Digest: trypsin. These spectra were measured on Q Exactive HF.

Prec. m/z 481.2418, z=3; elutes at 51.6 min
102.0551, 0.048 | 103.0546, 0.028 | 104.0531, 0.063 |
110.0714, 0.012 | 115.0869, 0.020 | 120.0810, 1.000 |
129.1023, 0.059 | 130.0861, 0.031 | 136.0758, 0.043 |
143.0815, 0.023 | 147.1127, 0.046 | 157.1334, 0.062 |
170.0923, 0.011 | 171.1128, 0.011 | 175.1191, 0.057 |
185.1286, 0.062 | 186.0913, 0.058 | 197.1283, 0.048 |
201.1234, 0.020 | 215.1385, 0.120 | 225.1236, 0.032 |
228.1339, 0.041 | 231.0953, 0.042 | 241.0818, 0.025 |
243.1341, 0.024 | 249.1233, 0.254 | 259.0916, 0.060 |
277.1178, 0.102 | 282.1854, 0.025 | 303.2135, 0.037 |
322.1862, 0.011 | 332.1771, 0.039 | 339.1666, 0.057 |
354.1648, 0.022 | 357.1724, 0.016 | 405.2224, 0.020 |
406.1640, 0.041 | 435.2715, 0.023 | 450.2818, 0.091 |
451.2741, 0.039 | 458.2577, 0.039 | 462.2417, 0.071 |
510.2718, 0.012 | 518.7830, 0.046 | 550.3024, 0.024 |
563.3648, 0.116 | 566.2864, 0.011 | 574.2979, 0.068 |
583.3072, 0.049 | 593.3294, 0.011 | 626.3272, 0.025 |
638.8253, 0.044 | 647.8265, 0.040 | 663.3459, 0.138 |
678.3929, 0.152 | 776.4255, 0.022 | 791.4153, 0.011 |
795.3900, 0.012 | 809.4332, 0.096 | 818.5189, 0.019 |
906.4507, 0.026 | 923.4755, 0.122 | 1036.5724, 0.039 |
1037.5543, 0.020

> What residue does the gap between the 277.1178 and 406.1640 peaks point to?
Between the peaks lies a gap of 129.0462, matching glutamate (E), for which the residue mass is 129.0426.

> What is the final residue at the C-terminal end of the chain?
Lysine, K.

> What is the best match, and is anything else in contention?
FEELNMDLFRK
Confidence: 99%

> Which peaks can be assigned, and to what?
147.1127: y1 +K | 303.2135: y2 +R | 450.2818: y3 +F | 563.3648: y4 +L | 282.1854: y4²⁺ | 678.3929: y5 +D | 809.4332: y6 +M | 405.2224: y6²⁺ | 923.4755: y7 +N | 462.2417: y7²⁺ | 518.7830: y8²⁺ +L | 583.3072: y9²⁺ +E | 647.8265: y10²⁺ +E | 277.1178: b2 +FE | 406.1640: b3 +E | 129.1023: y1-H2O | 130.0861: y1-NH3 | 791.4153: y6-H2O | 906.4507: y7-NH3 | 510.2718: y8-NH3²⁺ | 574.2979: y9-H2O²⁺ | 638.8253: y10-H2O²⁺ | 249.1233: a2 | 215.1385: int. EL-CO | 225.1236: int. EL-H2O | 228.1339: int. LN | 231.0953: int. EE-CO | 241.0818: int. EE-H2O | 243.1341: int. EL | 259.0916: int. EE | 102.0551: imm(E) | 104.0531: imm(M) | 120.0810: imm(F)

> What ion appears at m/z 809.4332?
For m/z 809.4332, the assignment is y6: the last 6 residues (MDLFRK), charge 1+.

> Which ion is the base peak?
The ion observed at m/z 120.0810 is imm(F). It represents the immonium ion of phenylalanine.

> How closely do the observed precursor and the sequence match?
Calculation gives m/z 481.2430, hence an error of -2.5 ppm.

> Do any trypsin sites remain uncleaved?
1 found, after R10.